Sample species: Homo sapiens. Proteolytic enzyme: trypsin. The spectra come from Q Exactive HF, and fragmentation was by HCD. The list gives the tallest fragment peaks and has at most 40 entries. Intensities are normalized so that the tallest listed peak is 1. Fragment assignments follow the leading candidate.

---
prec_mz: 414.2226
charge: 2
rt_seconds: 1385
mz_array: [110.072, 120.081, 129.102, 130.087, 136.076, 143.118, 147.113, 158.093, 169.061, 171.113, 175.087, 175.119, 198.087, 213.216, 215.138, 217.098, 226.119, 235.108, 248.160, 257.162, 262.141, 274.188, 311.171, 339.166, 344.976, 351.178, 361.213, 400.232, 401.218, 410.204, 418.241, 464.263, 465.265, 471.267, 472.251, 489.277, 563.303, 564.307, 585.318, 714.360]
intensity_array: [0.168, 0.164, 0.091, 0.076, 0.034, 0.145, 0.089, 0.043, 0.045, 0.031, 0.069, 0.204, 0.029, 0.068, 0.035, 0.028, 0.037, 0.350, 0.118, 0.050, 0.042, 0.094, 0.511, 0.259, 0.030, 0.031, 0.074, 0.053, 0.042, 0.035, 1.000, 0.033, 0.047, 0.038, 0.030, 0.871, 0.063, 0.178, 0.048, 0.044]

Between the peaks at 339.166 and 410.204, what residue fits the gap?
That is a gap of 71.038, so it matches alanine (A) (residue mass 71.037).

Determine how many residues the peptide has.
The peptide has 9 residues.

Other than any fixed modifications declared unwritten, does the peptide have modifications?
Yes, this peptide has cyclisation to pyroglutamate on the N-terminus.

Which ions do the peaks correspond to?
143.118: internal-GL-CO; 158.093: y1-NH3; 169.061: b2; 171.113: internal-GL; 175.119: y1; 198.087: a3; 257.162: y2-NH3; 274.188: y2; 311.171: a4; 339.166: b4; 400.232: y4-H2O; 401.218: y4-NH3; 410.204: b5; 418.241: y4; 471.267: y5-H2O; 472.251: y5-NH3; 489.277: y5

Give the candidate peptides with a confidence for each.
(pyro)-QGGLAGSVR
Confidence: 0.99